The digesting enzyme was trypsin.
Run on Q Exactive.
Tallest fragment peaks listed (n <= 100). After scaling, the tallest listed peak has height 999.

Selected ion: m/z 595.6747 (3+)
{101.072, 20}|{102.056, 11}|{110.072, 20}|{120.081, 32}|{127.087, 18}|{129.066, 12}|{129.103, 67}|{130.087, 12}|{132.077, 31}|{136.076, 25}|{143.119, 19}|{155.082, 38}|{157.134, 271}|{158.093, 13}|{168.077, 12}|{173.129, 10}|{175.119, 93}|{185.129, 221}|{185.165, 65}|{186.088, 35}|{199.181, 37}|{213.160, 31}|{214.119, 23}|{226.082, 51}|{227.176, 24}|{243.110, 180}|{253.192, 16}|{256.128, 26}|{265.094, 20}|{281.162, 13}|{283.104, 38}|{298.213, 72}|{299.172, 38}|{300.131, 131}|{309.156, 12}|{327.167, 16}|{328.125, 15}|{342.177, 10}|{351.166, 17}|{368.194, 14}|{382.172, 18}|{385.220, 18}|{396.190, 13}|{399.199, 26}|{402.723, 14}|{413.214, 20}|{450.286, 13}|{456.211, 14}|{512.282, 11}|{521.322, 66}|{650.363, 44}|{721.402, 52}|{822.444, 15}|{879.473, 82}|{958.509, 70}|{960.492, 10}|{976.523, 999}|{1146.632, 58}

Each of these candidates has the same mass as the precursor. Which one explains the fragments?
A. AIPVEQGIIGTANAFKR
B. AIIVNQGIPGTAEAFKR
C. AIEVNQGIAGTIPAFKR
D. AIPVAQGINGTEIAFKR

Best fit: B

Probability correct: 0.99
Ion assignments: 101.072 [imm. Q], 102.056 [imm. E], 120.081 [imm. F], 127.087 [int PG-CO], 155.082 [int PG], 157.134 [a2+], 158.093 [y1-NH3+], 175.119 [y1+], 185.129 [b2+], 185.165 [int IV-CO], 186.088 [int QG], 199.181 [int II-CO], 213.160 [int IV], 214.119 [int VN], 227.176 [int II], 243.110 [int NQ], 256.128 [int PGT], 298.213 [b3+], 299.172 [int QGI], 300.131 [int NQG], 327.167 [int PGTA], 342.177 [int VNQ], 399.199 [int VNQG], 402.723 [y7-H2O++], 413.214 [int NQGI], 450.286 [y3+], 456.211 [int PGTAE], 521.322 [y4+], 650.363 [y5+], 721.402 [y6+], 822.444 [y7+], 879.473 [y8+], 958.509 [y9-H2O+], 976.523 [y9+], 1146.632 [y11+]